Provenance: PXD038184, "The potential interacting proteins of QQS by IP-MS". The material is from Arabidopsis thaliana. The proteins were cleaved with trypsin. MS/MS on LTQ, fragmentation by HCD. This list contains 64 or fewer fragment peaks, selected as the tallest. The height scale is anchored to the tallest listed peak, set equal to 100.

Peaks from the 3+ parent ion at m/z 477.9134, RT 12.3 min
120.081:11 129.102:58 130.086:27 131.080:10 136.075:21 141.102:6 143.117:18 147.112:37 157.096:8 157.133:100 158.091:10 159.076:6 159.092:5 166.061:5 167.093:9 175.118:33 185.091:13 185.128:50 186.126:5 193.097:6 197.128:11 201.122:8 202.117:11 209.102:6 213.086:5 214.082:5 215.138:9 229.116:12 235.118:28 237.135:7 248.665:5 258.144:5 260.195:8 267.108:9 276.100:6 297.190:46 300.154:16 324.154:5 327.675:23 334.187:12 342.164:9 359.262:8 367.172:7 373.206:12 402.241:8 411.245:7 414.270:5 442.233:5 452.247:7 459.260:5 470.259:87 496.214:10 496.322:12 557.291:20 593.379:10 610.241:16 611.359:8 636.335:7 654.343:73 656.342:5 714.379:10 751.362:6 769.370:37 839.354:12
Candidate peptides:
1. [Carbamidomethyl]-TAHEIDDPHVIK - 0.70
2. TAH[Carbamidomethyl]EIDDPHVIK - 0.15
The site of the modification is ambiguous.
Observed mass: 1430.718 Da
Interpreted peaks, taking the likeliest candidate: 129.10 y1-H2O, 130.09 y1-NH3, 131.08 a1, 147.11 y1, 159.08 b1, 202.12 a2, 248.67 y4^2, 260.20 y2, 297.19 y5^2, 359.26 y3, 367.17 b3, 496.21 b4, 496.32 y4, 593.38 y5, 839.35 b7